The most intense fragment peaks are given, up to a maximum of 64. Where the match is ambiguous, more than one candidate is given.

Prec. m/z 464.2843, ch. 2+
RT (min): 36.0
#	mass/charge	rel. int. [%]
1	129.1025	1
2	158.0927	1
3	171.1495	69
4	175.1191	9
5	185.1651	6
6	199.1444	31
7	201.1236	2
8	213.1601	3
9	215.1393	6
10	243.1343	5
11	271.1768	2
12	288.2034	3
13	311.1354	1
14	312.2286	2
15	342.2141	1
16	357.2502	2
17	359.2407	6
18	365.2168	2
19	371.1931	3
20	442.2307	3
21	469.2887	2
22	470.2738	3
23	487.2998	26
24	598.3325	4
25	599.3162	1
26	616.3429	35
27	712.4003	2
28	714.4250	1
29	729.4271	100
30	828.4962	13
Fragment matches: 729.4271 (y6); 171.1495 (a2); 616.3429 (y5); 199.1444 (b2); 487.2998 (y4); 828.4962 (y7); 175.1191 (y1); 215.1393 (int. LE-CO); 359.2407 (y3); 185.1651 (int. VL-CO); 243.1343 (int. LE); 598.3325 (y5-H2O); 470.2738 (y4-NH3); 442.2307 (int. LEQA); 371.1931 (int. LEQ); 213.1601 (int. VL); 288.2034 (y2); 712.4003 (y6-NH3); 312.2286 (b3); 469.2887 (y4-H2O); 271.1768 (y2-NH3); 365.2168 (y6^2); 342.2141 (y3-NH3); 158.0927 (y1-NH3); 599.3162 (y5-NH3)
Candidates:
- VVLEQALR - 99%
Mods: none
Chemical formula: C41H74N12O12
Calculated mass: 926.5549 Da
Matched intensity: 98%
Precursor neutral mass: 926.554 Da
Residues whose order the peaks leave open: none

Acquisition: Species listed for the study: Sulfurospirillum multivorans and Sulfurospirillum cavolei NBRC 109482. Sample details: material: cells; extract: crude extract, short SDS gel cleanup. Peptides were produced with trypsin as the protease. Instrument = Orbitrap Fusion; fragmentation = HCD.